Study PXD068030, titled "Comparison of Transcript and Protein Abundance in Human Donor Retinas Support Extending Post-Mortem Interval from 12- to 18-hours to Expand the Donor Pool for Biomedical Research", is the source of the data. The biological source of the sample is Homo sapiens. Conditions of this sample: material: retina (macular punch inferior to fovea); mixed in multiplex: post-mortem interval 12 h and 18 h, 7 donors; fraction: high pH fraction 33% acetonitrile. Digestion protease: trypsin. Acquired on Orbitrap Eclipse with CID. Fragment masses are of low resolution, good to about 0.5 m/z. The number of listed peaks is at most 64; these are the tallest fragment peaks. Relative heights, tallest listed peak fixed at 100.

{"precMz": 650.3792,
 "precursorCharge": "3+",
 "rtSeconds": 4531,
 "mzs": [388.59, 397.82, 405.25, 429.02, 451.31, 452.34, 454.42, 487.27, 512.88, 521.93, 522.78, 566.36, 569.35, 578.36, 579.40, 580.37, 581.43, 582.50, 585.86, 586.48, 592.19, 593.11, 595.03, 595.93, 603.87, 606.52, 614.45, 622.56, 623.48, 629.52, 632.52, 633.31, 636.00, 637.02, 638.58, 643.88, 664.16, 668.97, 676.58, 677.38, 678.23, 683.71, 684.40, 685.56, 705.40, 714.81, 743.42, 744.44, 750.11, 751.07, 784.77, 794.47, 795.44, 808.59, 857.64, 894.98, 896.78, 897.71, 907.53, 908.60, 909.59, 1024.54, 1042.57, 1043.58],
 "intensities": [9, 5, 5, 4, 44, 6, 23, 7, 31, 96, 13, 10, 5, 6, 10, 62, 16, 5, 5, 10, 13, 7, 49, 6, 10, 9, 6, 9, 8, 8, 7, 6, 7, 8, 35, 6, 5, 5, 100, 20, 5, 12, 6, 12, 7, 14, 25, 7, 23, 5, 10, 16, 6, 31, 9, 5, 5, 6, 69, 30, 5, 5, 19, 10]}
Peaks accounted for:
451.31: y1 +K(+304.21)
580.37: y2 +E
743.42: y3 +Y
1042.57: y6 +PTT
521.93: y6^2
578.36: y7^2 +I
794.47: b5
907.53: b6 +I
454.42: b6^2
603.87: b9^2 +PTT
685.56: b10^2 +Y
750.11: b11^2 +E
1024.54: y6-H2O
512.88: y6-H2O^2
595.03: b9-H2O^2
676.58: b10-H2O^2
452.34: y1 13C
581.43: y2 13C
744.44: y3 13C
795.44: b5 13C
908.60: b6 13C
1043.58: y6 13C
Best hit: (+304.21)-LAASFIPTTYEK(+304.21)
Certainty: good
Formula: C79[13C]14H147N15[15N]4O25
Error: -0.5 ppm
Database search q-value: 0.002
Protein: Sphingomyelin phosphodiesterase 3 (SMPD3, Q9NY59)
Protein positions: 34-45
Neutral mass: 1948.116 Da
Order not fixed by the main ion series: L1-F5, P7-T9